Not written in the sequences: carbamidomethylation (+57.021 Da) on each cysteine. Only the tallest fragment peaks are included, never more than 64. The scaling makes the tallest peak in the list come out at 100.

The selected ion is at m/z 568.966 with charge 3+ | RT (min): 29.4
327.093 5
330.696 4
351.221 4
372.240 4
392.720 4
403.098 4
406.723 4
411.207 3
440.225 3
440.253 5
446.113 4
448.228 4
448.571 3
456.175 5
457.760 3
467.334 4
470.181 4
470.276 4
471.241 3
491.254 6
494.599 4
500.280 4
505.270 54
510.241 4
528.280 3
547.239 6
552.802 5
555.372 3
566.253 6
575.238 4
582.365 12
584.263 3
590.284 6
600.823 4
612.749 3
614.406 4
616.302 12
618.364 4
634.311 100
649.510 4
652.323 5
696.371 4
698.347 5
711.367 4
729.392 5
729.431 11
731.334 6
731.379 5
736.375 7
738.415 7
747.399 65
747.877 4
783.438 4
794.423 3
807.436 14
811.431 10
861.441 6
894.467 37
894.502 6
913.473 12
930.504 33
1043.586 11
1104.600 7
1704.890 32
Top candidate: DNDKKPIFLETTQR - 0.99
PTMs: none; Formula: C74H121N21O25; Explained intensity: 59%; Bond coverage: 7 of 13; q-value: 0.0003; Measured neutral mass: 1703.876 Da; Residues whose order the peaks leave open: D1-N2, D3-K5, T11-R14
Identified fragments: {"327.093": "b(3)-H2O", "456.175": "b(4)-NH3", "467.334": "int(KKPI)", "471.241": "b(8)-NH3^2", "505.270": "y(4)", "552.802": "y(9)^2", "584.263": "b(5)-NH3", "600.823": "b(10)^2", "616.302": "y(5)-H2O", "634.311": "y(5)", "698.347": "b(6)", "729.392": "y(6)-H2O", "738.415": "y(12)^2", "747.399": "y(6)", "783.438": "a(7)", "811.431": "b(7)", "894.467": "y(7)", "1104.600": "y(9)", "1704.890": "prec"}

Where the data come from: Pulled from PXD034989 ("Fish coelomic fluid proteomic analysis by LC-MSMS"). The sample was digested using trypsin. The instrument in this experiment was timsTOF Pro.